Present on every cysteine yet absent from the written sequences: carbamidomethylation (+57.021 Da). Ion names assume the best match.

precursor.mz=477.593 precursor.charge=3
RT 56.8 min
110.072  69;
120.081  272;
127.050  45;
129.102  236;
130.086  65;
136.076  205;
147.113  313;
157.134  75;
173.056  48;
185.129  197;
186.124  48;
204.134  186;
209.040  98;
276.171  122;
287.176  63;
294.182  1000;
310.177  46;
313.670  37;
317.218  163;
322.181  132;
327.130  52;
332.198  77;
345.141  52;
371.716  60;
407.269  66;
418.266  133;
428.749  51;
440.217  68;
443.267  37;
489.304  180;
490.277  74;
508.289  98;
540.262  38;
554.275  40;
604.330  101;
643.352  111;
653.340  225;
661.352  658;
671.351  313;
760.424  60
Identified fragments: {"147.113": "y1 +K", "204.134": "y2 +G", "317.218": "y3 +L", "418.266": "y4 +T", "489.304": "y5 +A", "604.330": "y6 +D", "661.352": "y7 +G", "760.424": "y8 +V", "508.289": "b5", "671.351": "b6 +Y", "130.086": "y1-NH3", "186.124": "y2-H2O", "490.277": "b5-H2O", "653.340": "b6-H2O", "129.102": "a2", "643.352": "a6", "173.056": "internal GD", "345.141": "internal GDAT", "110.072": "imm. H", "136.076": "imm. Y"}
Ranked matches:
  VGHLTYVGDATLGK, near certain
Modifications: none | Elemental formula: C64H103N17O20 | Matched intensity: 56% | Measured neutral mass: 1429.757 Da | Residues the ladder does not order: V1-T5

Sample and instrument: Conditions of this sample: organism: Liquorilactobacillus hordei; strain: TMW 1.1822; material: whole culture cells; treatment: none (single culture); time: 10 hour; medium: water kefir medium. Digestion enzyme: trypsin. Mass spectrometer Q Exactive HF, fragmentation HCD.